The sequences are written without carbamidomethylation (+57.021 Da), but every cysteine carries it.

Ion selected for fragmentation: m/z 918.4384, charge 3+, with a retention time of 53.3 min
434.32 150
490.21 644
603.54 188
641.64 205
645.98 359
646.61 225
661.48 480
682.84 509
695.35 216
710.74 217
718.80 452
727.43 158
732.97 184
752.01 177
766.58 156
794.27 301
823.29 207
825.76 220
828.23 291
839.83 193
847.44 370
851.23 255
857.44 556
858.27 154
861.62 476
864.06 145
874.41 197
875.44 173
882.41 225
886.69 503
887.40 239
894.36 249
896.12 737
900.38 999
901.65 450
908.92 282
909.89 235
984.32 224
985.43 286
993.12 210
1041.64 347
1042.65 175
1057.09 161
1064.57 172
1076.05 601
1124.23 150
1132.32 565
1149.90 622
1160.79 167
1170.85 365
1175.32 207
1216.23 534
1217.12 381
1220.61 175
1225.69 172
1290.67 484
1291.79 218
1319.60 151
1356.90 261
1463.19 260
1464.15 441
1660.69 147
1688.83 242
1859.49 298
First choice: [-17.0265]-QAGTNWPGHGEVM[+15.9949]VPEGLQYLSVER
ID confidence: 85%
Monoisotopic mass: 2752.2915 Da | Error: +0.7 ppm | Intensity explained: 28% | Backbone bonds with an ion: 9 of 24 | Residues the ladder does not order: Q1-N5, P7-M13, P15-E16, G17-L18, Q19-Y20, S22-V23, E24-R25
Fragment annotation:
434.32 150 ?
490.21 644 y4
603.54 188 ?
641.64 205 ?
645.98 359 y11(2+)
646.61 225 ?
661.48 480 ?
682.84 509 b13(2+)
695.35 216 y12(2+)
710.74 217 ?
718.80 452 ?
727.43 158 ?
732.97 184 ?
752.01 177 ?
766.58 156 ?
794.27 301 ?
823.29 207 ?
825.76 220 ?
828.23 291 ?
839.83 193 ?
847.44 370 ?
851.23 255 ?
857.44 556 ?
858.27 154 ?
861.62 476 ?
864.06 145 ?
874.41 197 ?
875.44 173 ?
882.41 225 ?
886.69 503 ?
887.40 239 ?
894.36 249 y7
896.12 737 ?
900.38 999 ?
901.65 450 ?
908.92 282 ?
909.89 235 ?
984.32 224 ?
985.43 286 b19-H2O(2+)
993.12 210 ?
1041.64 347 ?
1042.65 175 ?
1057.09 161 y19(2+)
1064.57 172 y9
1076.05 601 b20(2+)
1124.23 150 ?
1132.32 565 b21(2+)
1149.90 622 y20(2+)
1160.79 167 ?
1170.85 365 ?
1175.32 207 ?
1216.23 534 ?
1217.12 381 ?
1220.61 175 ?
1225.69 172 b23(2+)
1290.67 484 y11
1291.79 218 y11 13C
1319.60 151 ?
1356.90 261 ?
1463.19 260 ?
1464.15 441 ?
1660.69 147 ?
1688.83 242 ?
1859.49 298 b18

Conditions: Sample organism: Verticillium longisporum. Sample details: strain: Vl43; material: culture supernatant (exoproteome); medium: simulated xylem medium; time: 4 days in test medium after 4 days pre-culture. Digestion of the proteins employed trypsin. Peptides were fragmented with CID and the spectra were recorded on LTQ Orbitrap Velos. Fragment m/z values are accurate only to about 0.5.